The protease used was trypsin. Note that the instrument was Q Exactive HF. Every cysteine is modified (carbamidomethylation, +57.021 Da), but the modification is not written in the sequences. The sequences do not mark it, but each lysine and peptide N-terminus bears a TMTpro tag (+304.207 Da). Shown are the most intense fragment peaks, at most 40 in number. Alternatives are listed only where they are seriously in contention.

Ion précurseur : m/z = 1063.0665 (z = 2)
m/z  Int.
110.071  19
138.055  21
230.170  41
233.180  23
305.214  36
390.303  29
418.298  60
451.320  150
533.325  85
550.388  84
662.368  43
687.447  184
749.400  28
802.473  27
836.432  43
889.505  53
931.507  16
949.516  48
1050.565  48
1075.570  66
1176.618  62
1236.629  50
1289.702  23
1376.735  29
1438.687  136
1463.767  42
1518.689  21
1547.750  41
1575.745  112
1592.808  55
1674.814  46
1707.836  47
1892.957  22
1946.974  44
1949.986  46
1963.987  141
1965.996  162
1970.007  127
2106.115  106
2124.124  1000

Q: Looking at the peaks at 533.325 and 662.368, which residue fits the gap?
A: Spacing 129.043 -> glutamate (E), residue mass 129.043.

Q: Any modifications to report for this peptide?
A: No, none.

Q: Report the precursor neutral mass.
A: The value is 2124.118 Da, the product of (m/z − 1.00728) and 2.

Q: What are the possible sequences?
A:
  IDESSLTGESDHVK (confidence 99%)

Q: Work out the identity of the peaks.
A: 110.071 imm. H, 305.214 cleaved tag, 390.303 a1, 418.298 b1, 451.320 y1, 533.325 b2, 550.388 y2, 662.368 b3, 687.447 y3, 749.400 b4, 802.473 y4, 836.432 b5, 889.505 y5, 931.507 b6-H2O, 949.516 b6, 1050.565 b7, 1075.570 y7, 1176.618 y8, 1236.629 b9, 1289.702 y9, 1376.735 y10, 1438.687 b11, 1463.767 y11, 1547.750 a12, 1575.745 b12, 1592.808 y12, 1674.814 b13, 1707.836 y13